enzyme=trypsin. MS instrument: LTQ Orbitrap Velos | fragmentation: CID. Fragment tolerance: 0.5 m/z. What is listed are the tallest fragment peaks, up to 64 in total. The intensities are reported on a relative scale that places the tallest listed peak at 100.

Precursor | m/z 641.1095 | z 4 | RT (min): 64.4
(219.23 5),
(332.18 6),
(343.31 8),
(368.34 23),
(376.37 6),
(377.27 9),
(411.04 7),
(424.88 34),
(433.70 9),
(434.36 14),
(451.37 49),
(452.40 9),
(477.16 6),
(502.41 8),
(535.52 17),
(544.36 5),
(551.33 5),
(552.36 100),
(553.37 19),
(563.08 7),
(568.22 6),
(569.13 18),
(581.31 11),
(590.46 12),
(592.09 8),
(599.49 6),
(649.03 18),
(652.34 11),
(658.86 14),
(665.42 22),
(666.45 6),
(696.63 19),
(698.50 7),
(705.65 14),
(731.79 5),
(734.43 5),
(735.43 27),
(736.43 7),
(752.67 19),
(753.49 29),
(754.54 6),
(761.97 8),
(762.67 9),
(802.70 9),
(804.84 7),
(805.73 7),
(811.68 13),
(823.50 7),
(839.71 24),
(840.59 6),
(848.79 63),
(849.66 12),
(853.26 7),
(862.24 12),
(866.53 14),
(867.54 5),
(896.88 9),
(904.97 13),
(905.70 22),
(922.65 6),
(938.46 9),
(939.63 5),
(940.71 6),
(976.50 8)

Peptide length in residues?
18 residues long.

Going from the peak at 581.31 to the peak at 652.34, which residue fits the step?
For a gap of 71.03, the match is alanine (A), with residue mass 71.04.

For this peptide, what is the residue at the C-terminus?
Lysine, i.e. K.

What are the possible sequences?
[+304.2054]-EM[+15.9949]ATISEDVIIVTSSLTK[+304.2054] (99%)

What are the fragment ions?
451.37: y1
552.36: y2
665.42: y3
752.67: y4
940.71: y6
848.79: y13^2
904.97: y14^2
434.36: b1
581.31: b2
652.34: b3
753.49: b4
866.53: b5
649.03: b9^2
705.65: b10^2
761.97: b11^2
811.68: b12^2
862.24: b13^2
922.65: y6-H2O
696.63: b10-H2O^2
802.70: b12-H2O^2
735.43: b4-H2O or y4-NH3
839.71: y5 or y13-H2O^2
452.40: y1+i
666.45: y3+i
754.54: b4+i
867.54: b5+i

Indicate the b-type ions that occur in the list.
b1, b2, b3, b4, b5, b9, b10, b11, b12 and b13.

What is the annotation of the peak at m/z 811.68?
m/z 811.68 represents b12^2, namely the first 12 residues (EMATISEDVIIV), charge 2+.